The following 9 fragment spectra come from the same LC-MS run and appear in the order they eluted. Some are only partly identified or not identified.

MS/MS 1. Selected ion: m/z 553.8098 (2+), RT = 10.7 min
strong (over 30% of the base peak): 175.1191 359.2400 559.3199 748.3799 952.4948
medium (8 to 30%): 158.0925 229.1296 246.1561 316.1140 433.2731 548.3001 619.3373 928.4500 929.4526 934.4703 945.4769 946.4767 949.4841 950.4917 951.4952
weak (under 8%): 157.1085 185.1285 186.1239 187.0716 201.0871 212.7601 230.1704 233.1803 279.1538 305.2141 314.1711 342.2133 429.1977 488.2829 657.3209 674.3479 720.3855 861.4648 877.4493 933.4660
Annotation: 175.1191 is y1 +R, 246.1561 is y2 +A, 359.2400 is y3 +L, 488.2829 is y4 +E, 559.3199 is y5 +A, 674.3479 is y6 +D, 433.2731 is b2 +(tmtpro)-AG, 548.3001 is b3 +D, 619.3373 is b4 +A, 748.3799 is b5 +E, 861.4648 is b6 +L, 157.1085 is y1-H2O, 158.0925 is y1-NH3, 229.1296 is y2-NH3, 342.2133 is y3-NH3, 657.3209 is y6-NH3, 720.3855 is a5, 185.1285 is internal-LA, 187.0716 is internal-DA, 201.0871 is internal-AE, 314.1711 is internal-AEL, 316.1140 is internal-DAE, 429.1977 is internal-DAEL, 305.2141 is cleaved tag
Top candidate: (tmtpro)-AGDAELAR
Confidence: fairly high
Mods: a TMTpro tag on the N-terminus
Precursor error: -0.2 ppm
Intensity explained: 66%
Neutral mass: 1105.605 Da
Residues the ladder does not order: A1-G2

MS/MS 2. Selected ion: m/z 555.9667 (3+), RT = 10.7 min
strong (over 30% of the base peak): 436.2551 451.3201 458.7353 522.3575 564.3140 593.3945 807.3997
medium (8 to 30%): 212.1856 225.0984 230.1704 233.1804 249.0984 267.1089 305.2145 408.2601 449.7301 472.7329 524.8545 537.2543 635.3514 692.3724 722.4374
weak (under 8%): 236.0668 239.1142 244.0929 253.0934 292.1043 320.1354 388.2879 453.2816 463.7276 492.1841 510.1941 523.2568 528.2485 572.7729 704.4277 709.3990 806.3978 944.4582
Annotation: 451.3201 is y1 +K(tmtpro), 522.3575 is y2 +A, 593.3945 is y3 +A, 722.4374 is y4 +E, 436.2551 is b1 +(tmtpro)-M, 564.3140 is b2 +Q, 635.3514 is b3 +A, 692.3724 is b4 +G, 807.3997 is b5 +D, 944.4582 is b6 +H, 472.7329 is b6²⁺, 537.2543 is b7²⁺ +E, 572.7729 is b8²⁺ +A, 704.4277 is y4-H2O, 463.7276 is b6-H2O²⁺, 528.2485 is b7-H2O²⁺, 408.2601 is a1, 225.0984 is internal-DH-CO, 239.1142 is internal-HE-CO, 244.0929 is internal-AGD, 249.0984 is internal-HE-H2O, 253.0934 is internal-DH, 267.1089 is internal-HE, 305.2145 is cleaved tag
Top candidate: (tmtpro)-MQAGDHEAAK(tmtpro)
Confidence: high
Mods: a TMTpro tag on the N-terminus and a TMTpro tag on K10
Precursor error: -1.1 ppm
Intensity explained: 76%
Source protein: Calcium/calmodulin-dependent protein kinase type IV (Camk4, P13234)
Neutral mass: 1664.878 Da
Residues the ladder does not order: none

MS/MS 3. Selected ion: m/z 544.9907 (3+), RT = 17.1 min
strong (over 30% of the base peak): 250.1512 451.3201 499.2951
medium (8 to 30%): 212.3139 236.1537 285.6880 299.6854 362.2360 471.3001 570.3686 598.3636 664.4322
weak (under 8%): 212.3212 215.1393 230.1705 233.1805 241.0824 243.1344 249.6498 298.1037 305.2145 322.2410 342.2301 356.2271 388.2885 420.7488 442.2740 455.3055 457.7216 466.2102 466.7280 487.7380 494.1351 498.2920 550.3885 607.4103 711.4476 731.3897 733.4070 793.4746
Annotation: none made
Top candidate: unknown
Neutral mass: 1631.950 Da

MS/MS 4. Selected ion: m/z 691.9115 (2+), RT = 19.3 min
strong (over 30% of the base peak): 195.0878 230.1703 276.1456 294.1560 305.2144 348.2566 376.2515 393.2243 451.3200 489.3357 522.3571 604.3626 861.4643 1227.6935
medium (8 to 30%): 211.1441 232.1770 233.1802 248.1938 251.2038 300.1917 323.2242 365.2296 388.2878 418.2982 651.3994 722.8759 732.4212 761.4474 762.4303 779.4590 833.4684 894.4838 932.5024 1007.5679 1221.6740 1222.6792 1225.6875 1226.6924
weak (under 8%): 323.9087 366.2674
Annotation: 451.3200 is y1 +K(tmtpro), 522.3571 is y2 +A, 651.3994 is y3 +E, 779.4590 is y4 +Q, 894.4838 is y5 +D, 1007.5679 is y6 +L, 376.2515 is b1 +(tmtpro)-A, 489.3357 is b2 +L, 604.3626 is b3 +D, 732.4212 is b4 +Q, 861.4643 is b5 +E, 932.5024 is b6 +A, 761.4474 is y4-H2O, 762.4303 is y4-NH3, 348.2566 is a1, 833.4684 is a5, 305.2144 is cleaved tag
Top candidate: (tmtpro)-ALDQEAK(tmtpro)
Confidence: fairly high
Mods: a TMTpro tag on the N-terminus and a TMTpro tag on K7
Precursor error: +1.6 ppm
Intensity explained: 55%
Source protein: Rho guanine nucleotide exchange factor 28 (Arhgef28, P0C6P5)
Neutral mass: 1381.808 Da
Residues the ladder does not order: none

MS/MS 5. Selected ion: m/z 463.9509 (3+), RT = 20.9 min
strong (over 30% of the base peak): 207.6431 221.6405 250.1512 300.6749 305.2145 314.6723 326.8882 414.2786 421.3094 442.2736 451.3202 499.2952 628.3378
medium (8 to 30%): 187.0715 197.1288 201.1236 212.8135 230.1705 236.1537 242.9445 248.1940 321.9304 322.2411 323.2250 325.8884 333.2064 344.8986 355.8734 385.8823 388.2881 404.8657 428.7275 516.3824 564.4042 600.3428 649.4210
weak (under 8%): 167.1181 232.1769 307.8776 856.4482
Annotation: none made
Top candidate: no peptide assigned
Neutral mass: 1388.831 Da

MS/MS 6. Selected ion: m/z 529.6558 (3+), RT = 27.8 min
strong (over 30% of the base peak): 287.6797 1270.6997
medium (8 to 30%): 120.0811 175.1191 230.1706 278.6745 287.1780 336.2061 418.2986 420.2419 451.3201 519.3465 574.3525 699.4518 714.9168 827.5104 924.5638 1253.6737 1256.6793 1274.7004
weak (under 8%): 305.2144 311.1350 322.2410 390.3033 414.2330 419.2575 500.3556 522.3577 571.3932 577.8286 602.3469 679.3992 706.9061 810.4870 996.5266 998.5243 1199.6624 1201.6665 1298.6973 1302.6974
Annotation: 451.3201 is y1 +K(tmtpro), 522.3577 is y2 +A, 418.2986 is b1 +(tmtpro)-L, 519.3465 is b2 +T, 390.3033 is a1, 120.0811 is immonium F, 305.2144 is cleaved tag
Top candidate: (tmtpro)-LTFRENAK(tmtpro)
Confidence: low
Neutral mass: 1585.946 Da

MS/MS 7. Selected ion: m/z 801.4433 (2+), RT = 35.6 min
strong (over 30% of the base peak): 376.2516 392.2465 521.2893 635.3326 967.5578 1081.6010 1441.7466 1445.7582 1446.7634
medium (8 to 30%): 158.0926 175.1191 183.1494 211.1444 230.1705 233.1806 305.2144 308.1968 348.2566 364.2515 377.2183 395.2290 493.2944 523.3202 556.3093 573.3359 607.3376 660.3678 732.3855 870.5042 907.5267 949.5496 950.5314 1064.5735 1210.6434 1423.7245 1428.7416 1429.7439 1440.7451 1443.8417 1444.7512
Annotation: 175.1191 is y1 +R, 573.3359 is y5, 660.3678 is y6 +S, 870.5042 is y8 +PL, 967.5578 is y9 +P, 1081.6010 is y10 +N, 1210.6434 is y11 +E, 392.2465 is b1 +(tmtpro)-S, 521.2893 is b2 +E, 635.3326 is b3 +N, 732.3855 is b4 +P, 158.0926 is y1-NH3, 556.3093 is y5-NH3, 949.5496 is y9-H2O, 950.5314 is y9-NH3, 1064.5735 is y10-NH3, 364.2515 is a1, 493.2944 is a2, 607.3376 is a3, 183.1494 is internal-PL-CO, 211.1444 is internal-PL, 308.1968 is internal-PPL, 395.2290 is internal-PPLS, 305.2144 is cleaved tag
Top candidate: (tmtpro)-SENPPLSPLTSR
Confidence: high
Mods: a TMTpro tag on the N-terminus
Precursor error: -1.5 ppm
Intensity explained: 58%
Source protein: GPRIN family member 3 (Gprin3, A0ABK0LZG4)
Neutral mass: 1600.872 Da
Residues the ladder does not order: P5-L6, P8-S11

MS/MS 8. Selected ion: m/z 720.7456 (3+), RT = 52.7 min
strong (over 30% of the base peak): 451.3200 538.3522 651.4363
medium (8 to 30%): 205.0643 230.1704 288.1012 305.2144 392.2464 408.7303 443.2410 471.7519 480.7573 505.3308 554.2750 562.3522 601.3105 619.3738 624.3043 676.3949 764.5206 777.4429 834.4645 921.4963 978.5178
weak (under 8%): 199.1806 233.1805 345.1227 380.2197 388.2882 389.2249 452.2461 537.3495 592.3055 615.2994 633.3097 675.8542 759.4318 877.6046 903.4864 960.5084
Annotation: 451.3200 is y1 +K(tmtpro), 538.3522 is y2 +S, 408.7303 is y4²⁺ +DY, 903.4864 is y5 +S, 452.2461 is y5²⁺, 960.5084 is y6 +G, 480.7573 is y6²⁺, 392.2464 is b1 +(tmtpro)-S, 443.2410 is y5-H2O²⁺, 471.7519 is y6-H2O²⁺
Top candidate: (tmtpro)-SRVQIGVVGGSDYSK(tmtpro)
Confidence: very low
Neutral mass: 2159.215 Da

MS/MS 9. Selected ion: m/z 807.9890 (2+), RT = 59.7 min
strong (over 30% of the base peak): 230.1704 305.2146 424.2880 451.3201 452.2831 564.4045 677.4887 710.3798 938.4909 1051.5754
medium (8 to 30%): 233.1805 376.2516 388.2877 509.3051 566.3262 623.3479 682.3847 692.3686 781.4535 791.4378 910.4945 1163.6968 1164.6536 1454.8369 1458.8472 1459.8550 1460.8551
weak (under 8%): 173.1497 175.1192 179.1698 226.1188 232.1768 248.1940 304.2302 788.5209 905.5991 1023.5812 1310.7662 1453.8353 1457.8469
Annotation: 451.3201 is y1 +K(tmtpro), 564.4045 is y2 +L, 677.4887 is y3 +L, 905.5991 is y5 +VE, 1163.6968 is y9, 452.2831 is b1 +(tmtpro)-F, 509.3051 is b2 +G, 566.3262 is b3 +G, 623.3479 is b4 +G, 710.3798 is b5 +S, 938.4909 is b7 +VE, 1051.5754 is b8 +L, 1164.6536 is b9 +L, 788.5209 is y4-H2O, 692.3686 is b5-H2O, 791.4378 is b6-H2O, 424.2880 is a1, 682.3847 is a5, 910.4945 is a7, 1023.5812 is a8, 305.2146 is cleaved tag
Top candidate: (tmtpro)-FGGGSVELLK(tmtpro)
Confidence: high
Mods: a TMTpro tag on the N-terminus and a TMTpro tag on K10
Precursor error: -0.2 ppm
Intensity explained: 74%
Source protein: Trifunctional enzyme subunit alpha, mitochondrial (Hadha, Q64428)
Neutral mass: 1613.963 Da
Residues the ladder does not order: V6-E7

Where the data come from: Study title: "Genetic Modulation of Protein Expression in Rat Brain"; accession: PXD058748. Origin (species): Rattus norvegicus. Conditions of this sample: material: whole brain. The sample was digested using trypsin. The instrument in this experiment was Orbitrap Fusion; ions were fragmented by HCD.